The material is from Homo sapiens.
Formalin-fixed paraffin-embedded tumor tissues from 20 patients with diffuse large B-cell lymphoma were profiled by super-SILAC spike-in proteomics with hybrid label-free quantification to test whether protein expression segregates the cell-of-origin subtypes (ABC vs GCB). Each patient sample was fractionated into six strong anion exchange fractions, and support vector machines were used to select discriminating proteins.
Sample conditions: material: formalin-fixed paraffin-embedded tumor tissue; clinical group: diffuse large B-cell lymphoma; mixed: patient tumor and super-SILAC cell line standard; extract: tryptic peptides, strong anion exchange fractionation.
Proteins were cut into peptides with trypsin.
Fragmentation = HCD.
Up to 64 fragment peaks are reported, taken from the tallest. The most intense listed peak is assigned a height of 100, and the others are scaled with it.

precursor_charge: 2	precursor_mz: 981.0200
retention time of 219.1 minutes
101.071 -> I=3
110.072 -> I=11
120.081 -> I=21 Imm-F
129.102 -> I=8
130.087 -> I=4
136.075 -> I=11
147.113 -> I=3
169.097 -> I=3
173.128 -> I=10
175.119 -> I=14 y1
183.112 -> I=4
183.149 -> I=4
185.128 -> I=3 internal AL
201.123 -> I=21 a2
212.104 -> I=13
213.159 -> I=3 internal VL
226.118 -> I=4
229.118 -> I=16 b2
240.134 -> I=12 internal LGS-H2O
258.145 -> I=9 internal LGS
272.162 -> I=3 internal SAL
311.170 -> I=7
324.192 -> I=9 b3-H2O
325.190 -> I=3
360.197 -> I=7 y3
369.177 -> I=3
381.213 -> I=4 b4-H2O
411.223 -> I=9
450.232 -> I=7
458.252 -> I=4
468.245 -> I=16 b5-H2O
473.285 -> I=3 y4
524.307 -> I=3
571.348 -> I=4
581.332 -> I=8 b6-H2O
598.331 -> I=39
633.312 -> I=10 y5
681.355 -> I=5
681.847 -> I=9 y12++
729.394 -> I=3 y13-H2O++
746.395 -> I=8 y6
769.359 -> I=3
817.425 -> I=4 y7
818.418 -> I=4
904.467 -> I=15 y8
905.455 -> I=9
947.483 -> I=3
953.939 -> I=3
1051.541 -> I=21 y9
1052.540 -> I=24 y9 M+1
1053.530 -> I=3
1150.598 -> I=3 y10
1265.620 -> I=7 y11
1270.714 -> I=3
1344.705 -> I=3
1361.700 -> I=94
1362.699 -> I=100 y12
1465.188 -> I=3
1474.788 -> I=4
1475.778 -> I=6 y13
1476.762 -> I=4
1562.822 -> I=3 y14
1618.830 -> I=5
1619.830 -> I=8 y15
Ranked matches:
1. EVLGSLPN(deam)VFSALC(cam)LNAR: 70%
2. EVLGSLPNVFSALC(cam)LNAR as its M+1 isotope: 30%
Either deamidation, or the instrument picked a heavier isotope.
Protein match: E3 ubiquitin-protein ligase HUWE1 (HUWE1, Q7Z6Z7)
Position in protein: 599-616
Taxon: Homo sapiens